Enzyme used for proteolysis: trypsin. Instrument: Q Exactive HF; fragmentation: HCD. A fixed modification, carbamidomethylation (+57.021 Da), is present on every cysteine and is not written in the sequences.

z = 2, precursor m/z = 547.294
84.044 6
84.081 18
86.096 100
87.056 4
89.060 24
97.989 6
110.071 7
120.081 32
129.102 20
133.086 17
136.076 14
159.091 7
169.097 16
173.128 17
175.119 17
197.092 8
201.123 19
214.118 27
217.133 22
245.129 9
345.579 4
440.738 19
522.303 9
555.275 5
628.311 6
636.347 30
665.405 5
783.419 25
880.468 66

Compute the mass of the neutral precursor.
Neutral mass: 1092.573 Da; formula: (m/z − 1.00728) × 2.

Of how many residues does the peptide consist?
It contains 9 residues.

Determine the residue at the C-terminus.
R, arginine.

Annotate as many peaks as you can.
175.119,y1
522.303,y4
636.347,y5
783.419,y6
880.468,y7
440.738,y7^2+
214.118,b2
197.092,b2-NH3
173.128,internal SI-CO
201.123,internal SI
217.133,internal PF-CO
245.129,internal PF
86.096,immonium L/I
87.056,immonium N
120.081,immonium F

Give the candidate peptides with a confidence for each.
1) VNPFNSIFR (99%)

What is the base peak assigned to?
Ion immonium L/I is the peak at m/z 86.096: the immonium ion of leucine or isoleucine.

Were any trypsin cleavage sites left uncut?
The peptide contains none.